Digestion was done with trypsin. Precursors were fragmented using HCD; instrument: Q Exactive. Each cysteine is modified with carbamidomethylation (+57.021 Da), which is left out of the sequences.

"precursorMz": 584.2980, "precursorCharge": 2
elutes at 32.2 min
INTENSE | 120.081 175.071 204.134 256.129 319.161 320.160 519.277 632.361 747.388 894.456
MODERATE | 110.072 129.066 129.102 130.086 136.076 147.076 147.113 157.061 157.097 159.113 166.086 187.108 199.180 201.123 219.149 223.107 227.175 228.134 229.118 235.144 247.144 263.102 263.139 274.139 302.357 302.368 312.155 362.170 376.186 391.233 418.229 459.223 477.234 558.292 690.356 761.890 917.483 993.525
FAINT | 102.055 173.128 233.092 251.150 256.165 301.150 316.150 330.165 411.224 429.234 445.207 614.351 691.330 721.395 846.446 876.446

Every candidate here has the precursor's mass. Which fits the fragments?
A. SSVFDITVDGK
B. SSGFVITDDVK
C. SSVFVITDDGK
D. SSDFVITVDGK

(A)
Count of matched b and y ions: 11 for A, 4 for B, 8 for C and 8 for D.

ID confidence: confident, 99%
Ion assignments:
120.081 → immonium F
129.102 → y1-H2O
130.086 → y1-NH3
147.076 → a2
147.113 → y1
157.061 → b2-H2O
173.128 → TV-CO internal
175.071 → b2
187.108 → y2-NH3
201.123 → TV internal
204.134 → y2
219.149 → VF-CO internal
229.118 → DI internal
247.144 → VF internal
256.129 → b3-H2O
263.102 → FD internal
274.139 → b3
301.150 → y3-H2O
312.155 → DIT-H2O internal
316.150 → TVD internal
319.161 → y3
330.165 → DIT internal
362.170 → VFD internal
376.186 → FDI internal
418.229 → y4
429.234 → DITV internal
477.234 → FDIT internal
519.277 → y5
614.351 → y6-H2O
632.361 → y6
747.388 → y7
876.446 → y8-H2O
894.456 → y8
993.525 → y9